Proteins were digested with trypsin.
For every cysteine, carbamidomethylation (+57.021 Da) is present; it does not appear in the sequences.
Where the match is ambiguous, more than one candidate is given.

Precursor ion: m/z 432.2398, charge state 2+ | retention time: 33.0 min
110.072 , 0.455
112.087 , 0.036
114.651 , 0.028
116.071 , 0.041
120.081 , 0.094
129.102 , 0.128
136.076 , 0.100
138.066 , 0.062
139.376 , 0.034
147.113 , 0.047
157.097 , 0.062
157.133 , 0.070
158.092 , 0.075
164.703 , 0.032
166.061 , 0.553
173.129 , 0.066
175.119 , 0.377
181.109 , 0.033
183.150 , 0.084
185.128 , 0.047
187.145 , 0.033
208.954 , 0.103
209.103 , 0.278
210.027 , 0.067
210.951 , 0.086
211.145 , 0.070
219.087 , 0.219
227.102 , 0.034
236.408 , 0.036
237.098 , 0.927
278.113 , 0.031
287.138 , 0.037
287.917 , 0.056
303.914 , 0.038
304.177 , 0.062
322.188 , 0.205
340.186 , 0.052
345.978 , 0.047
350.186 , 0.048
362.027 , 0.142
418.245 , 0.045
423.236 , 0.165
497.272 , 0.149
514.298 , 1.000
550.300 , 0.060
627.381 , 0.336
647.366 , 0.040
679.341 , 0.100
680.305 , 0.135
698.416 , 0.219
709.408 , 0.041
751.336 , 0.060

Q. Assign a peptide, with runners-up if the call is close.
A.
1. (fo)-HAIPIER (90%)

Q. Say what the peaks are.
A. {"imm. H": 110.072, "imm. R-NH3": 112.087, "a1": 138.066, "internal AI-CO": 157.133, "y1-NH3": 158.092, "b1": 166.061, "y1": 175.119, "internal IP-CO": 183.150, "internal AI": 185.128, "a2": 209.103, "internal IP": 211.145, "b2-H2O": 219.087, "b2": 237.098, "y2-NH3": 287.138, "a3": 322.188, "internal PIE": 340.186, "b3": 350.186, "precursor-H2O++": 423.236, "y4-NH3": 497.272, "y4": 514.298, "y5": 627.381, "y6": 698.416}

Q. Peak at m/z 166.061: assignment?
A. mz=166.061; ion=b1; description=the first residue (H), charge 1+

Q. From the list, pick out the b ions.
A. b1, b2 and b3.

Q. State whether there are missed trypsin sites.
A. No.